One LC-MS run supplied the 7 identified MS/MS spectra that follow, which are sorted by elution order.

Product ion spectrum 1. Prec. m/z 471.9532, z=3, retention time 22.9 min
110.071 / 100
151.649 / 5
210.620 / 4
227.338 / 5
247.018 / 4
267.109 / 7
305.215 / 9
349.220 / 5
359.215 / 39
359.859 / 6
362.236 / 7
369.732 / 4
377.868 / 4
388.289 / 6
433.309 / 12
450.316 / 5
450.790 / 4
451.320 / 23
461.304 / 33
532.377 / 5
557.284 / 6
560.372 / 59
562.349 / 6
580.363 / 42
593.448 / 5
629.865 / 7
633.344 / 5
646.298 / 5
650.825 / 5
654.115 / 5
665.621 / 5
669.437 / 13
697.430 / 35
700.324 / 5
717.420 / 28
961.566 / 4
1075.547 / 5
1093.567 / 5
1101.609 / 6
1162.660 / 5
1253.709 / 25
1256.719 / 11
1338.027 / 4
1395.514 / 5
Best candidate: [+304.2071]-GVVHHEK[+304.2071], 0.99
Peaks accounted for: {"110.071": "Imm-H", "267.109": "internal HE", "305.215": "intact tag", "349.220": "b4++", "359.215": "y3++", "362.236": "b1", "433.309": "a2", "451.320": "y1", "461.304": "b2", "532.377": "a3", "560.372": "b3", "562.349": "y2-H2O", "580.363": "y2", "669.437": "a4", "697.430": "b4", "717.420": "y3"}

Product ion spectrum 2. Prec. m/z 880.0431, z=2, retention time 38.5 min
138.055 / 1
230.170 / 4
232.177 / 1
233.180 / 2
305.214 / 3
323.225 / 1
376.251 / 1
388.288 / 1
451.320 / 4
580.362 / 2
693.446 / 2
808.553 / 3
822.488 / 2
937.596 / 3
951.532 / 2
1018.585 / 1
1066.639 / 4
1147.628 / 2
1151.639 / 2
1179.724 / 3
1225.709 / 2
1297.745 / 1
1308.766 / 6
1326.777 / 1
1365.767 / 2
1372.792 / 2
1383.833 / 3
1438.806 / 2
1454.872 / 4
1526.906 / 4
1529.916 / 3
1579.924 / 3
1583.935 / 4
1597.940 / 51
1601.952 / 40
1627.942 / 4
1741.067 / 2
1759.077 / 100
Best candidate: [+304.2071]-AK[+304.2071]EELEK[+304.2071], 0.90
Peaks accounted for: {"305.214": "intact tag", "376.251": "b1", "451.320": "y1", "580.362": "y2", "693.446": "y3", "808.553": "b2", "822.488": "y4", "937.596": "b3", "951.532": "y5", "1066.639": "b4", "1179.724": "b5", "1308.766": "b6", "1383.833": "y6", "1759.077": "precursor"}

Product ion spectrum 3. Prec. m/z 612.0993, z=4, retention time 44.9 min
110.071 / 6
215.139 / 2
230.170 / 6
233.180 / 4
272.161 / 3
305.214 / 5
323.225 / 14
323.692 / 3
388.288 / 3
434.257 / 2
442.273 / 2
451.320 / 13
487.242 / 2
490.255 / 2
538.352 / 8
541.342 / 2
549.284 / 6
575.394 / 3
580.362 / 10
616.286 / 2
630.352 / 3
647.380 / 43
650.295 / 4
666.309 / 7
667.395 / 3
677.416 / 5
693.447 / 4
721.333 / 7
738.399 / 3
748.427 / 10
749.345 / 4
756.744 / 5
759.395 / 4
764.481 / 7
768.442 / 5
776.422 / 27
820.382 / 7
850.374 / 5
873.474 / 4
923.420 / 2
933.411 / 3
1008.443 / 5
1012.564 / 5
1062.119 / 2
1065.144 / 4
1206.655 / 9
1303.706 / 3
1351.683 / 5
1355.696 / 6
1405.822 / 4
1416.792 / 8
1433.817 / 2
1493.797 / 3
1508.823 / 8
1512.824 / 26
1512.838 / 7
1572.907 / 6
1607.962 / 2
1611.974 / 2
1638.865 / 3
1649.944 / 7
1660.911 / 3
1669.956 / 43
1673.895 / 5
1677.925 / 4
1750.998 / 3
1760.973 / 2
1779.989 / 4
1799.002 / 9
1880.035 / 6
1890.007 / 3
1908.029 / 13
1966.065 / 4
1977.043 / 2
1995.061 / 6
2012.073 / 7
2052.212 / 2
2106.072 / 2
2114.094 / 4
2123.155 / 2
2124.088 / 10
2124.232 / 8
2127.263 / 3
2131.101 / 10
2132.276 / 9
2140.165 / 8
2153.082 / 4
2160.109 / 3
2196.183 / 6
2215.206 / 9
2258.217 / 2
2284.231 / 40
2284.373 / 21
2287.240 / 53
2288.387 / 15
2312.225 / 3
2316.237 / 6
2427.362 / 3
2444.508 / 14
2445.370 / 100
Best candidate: [+304.2071]-RADEPPPRPLPFTESK[+304.2071], 0.99
Peaks accounted for: {"305.214": "intact tag", "451.320": "y1", "538.352": "y2", "630.352": "b3-NH3", "647.380": "b3", "667.395": "y3", "748.427": "a4", "759.395": "b4-NH3", "768.442": "y4", "776.422": "b4", "873.474": "b5", "1012.564": "y6", "1206.655": "b8-NH3", "1303.706": "b9-NH3", "1405.822": "a10", "1416.792": "b10-NH3", "1433.817": "b10", "1572.907": "y11", "1649.944": "a12", "1660.911": "b12-NH3", "1669.956": "y12", "1677.925": "b12", "1760.973": "b13-H2O", "1799.002": "y13", "1880.035": "a14", "1890.007": "b14-H2O", "1908.029": "b14", "1977.043": "b15-H2O", "1995.061": "b15", "2445.370": "precursor"}

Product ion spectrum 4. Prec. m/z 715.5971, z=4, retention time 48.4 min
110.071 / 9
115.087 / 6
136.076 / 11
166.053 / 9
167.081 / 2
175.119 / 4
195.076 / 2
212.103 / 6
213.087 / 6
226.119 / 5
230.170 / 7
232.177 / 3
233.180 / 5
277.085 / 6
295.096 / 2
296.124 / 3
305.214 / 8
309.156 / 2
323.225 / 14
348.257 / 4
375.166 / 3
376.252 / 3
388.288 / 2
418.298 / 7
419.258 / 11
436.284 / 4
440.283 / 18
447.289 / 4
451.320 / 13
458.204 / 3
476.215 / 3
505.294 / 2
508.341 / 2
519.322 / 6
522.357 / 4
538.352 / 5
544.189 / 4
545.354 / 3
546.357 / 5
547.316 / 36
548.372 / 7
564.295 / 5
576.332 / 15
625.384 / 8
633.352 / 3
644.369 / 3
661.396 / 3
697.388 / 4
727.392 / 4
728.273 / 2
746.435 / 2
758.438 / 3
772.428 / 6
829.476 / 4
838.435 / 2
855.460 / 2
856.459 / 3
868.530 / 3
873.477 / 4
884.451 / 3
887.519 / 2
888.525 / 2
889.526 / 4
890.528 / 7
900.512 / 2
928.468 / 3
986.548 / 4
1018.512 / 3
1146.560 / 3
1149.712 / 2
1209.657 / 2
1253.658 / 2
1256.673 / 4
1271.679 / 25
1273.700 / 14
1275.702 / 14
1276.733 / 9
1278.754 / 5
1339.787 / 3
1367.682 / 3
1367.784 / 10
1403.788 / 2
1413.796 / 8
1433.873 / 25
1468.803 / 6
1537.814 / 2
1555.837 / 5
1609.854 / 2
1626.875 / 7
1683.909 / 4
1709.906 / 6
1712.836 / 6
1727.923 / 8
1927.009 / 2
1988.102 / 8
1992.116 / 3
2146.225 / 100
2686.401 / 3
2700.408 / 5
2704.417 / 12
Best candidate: [+304.2071]-EAAPDTGAEPSPEDSDPTYSSK[+304.2071], 0.90
Peaks accounted for: {"136.076": "Imm-Y", "305.214": "intact tag", "451.320": "y1", "505.294": "b2", "538.352": "y2", "576.332": "b3", "625.384": "y3", "928.468": "b7-H2O", "986.548": "y6", "1146.560": "b9"}

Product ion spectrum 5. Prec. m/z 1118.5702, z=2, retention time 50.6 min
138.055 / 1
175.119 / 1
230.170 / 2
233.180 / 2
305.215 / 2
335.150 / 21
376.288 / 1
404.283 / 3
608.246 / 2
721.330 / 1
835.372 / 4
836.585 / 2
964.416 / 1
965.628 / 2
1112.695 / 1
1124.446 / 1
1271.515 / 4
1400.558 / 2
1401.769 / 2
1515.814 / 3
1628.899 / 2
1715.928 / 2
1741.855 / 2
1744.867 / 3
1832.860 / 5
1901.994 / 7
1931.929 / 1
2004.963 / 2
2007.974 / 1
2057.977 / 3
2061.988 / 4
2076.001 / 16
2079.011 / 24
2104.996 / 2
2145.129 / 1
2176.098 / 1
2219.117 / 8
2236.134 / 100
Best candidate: [+304.2071]-VK[+304.2071]EFC[+57.0215]ENLSADC[+57.0215]R, 0.99
Peaks accounted for: {"175.119": "y1", "305.215": "intact tag", "335.150": "y2", "376.288": "a1", "404.283": "b1", "608.246": "y5", "721.330": "y6", "835.372": "y7", "836.585": "b2", "964.416": "y8", "965.628": "b3", "1112.695": "b4", "1124.446": "y9", "1271.515": "y10", "1400.558": "y11", "1401.769": "b6", "1515.814": "b7", "1628.899": "b8", "1715.928": "b9", "1832.860": "y12", "1901.994": "b11", "2236.134": "precursor"}

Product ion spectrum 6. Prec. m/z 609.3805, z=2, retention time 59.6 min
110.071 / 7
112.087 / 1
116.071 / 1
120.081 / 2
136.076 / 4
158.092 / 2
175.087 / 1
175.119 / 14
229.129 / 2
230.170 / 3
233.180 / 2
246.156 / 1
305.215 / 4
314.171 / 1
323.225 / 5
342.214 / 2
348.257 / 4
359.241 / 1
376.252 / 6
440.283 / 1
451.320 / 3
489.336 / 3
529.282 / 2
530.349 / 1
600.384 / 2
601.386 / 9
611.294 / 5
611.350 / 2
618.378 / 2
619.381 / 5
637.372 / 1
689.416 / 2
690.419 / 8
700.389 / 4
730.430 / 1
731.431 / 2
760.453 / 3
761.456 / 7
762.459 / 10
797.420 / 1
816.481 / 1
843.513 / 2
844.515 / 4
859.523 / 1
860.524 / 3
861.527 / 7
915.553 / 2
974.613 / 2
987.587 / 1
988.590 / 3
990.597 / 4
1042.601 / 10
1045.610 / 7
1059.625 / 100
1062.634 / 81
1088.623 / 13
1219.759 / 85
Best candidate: [+304.2071]-AIEAAVLAR, 0.90
Peaks accounted for: {"112.087": "Imm-R-NH3", "158.092": "y1-NH3", "175.119": "y1", "229.129": "y2-NH3", "246.156": "y2", "305.215": "intact tag", "342.214": "y3-NH3", "348.257": "a1", "359.241": "y3", "376.252": "b1", "489.336": "b2", "600.384": "y6", "618.378": "b3", "689.416": "b4", "760.453": "b5", "859.523": "b6"}

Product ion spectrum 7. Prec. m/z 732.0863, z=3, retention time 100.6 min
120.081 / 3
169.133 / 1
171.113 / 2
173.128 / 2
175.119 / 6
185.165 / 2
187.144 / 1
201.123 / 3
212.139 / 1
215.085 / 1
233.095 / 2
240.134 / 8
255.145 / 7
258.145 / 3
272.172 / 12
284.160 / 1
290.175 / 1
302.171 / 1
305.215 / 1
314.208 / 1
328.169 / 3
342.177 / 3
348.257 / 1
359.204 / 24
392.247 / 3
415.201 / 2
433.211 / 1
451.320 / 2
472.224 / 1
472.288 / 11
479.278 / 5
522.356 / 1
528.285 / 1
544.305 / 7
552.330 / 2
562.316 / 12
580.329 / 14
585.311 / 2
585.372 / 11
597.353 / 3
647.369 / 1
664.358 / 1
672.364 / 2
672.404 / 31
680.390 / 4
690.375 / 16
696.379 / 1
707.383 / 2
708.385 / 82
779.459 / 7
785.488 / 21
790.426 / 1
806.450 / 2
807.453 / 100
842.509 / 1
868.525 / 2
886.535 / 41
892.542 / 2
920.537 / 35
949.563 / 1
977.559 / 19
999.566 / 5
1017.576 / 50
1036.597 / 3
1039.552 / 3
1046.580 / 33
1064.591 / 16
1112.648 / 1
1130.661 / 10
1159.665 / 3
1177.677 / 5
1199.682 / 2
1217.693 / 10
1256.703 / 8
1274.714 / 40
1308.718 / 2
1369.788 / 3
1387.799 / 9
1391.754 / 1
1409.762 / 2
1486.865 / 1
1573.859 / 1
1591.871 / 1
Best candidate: [+304.2071]-SSTQVIGSLMTLSILSPR, 0.99
Peaks accounted for: {"171.113": "internal IG", "173.128": "internal SL-CO", "175.119": "y1", "201.123": "internal SL", "215.085": "internal MT-H2O", "233.095": "internal MT", "240.134": "internal IGS-H2O", "255.145": "y2-NH3", "258.145": "internal IGS", "272.172": "y2", "284.160": "internal TLS-H2O", "302.171": "internal TLS", "305.215": "intact tag", "314.208": "internal LSI", "342.177": "y3-NH3", "359.204": "y3", "392.247": "b1", "433.211": "internal SLMT", "472.288": "y4", "479.278": "b2", "552.330": "a3", "562.316": "b3-H2O", "580.329": "b3", "585.372": "y5", "672.404": "y6", "680.390": "a4", "690.375": "b4-H2O", "708.385": "b4", "779.459": "a5", "785.488": "y7", "790.426": "b5-NH3", "807.453": "b5", "868.525": "y8-H2O", "886.535": "y8", "892.542": "a6", "920.537": "b6", "949.563": "a7", "977.559": "b7", "999.566": "y9-H2O", "1017.576": "y9", "1036.597": "a8", "1046.580": "b8-H2O", "1064.591": "b8", "1112.648": "y10-H2O", "1130.661": "y10", "1159.665": "b9-H2O", "1177.677": "b9", "1199.682": "y11-H2O", "1217.693": "y11", "1256.703": "y12-H2O", "1274.714": "y12", "1308.718": "b10", "1369.788": "y13-H2O", "1387.799": "y13", "1391.754": "b11-H2O", "1409.762": "b11", "1486.865": "y14", "1591.871": "b13-H2O"}

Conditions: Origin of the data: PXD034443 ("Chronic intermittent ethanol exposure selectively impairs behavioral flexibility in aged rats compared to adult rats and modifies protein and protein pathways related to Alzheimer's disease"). Taxon: Rattus norvegicus. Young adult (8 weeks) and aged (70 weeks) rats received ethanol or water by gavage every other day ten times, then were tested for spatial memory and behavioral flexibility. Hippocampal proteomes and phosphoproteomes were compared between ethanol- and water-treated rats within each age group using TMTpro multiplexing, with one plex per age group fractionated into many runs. Experimental condition: material: hippocampus; time: aged (70 weeks old at start); tmt mix: ethanol gavage and water gavage rats; fraction: 3. Digestion enzyme: trypsin. Instrument | Q Exactive HF.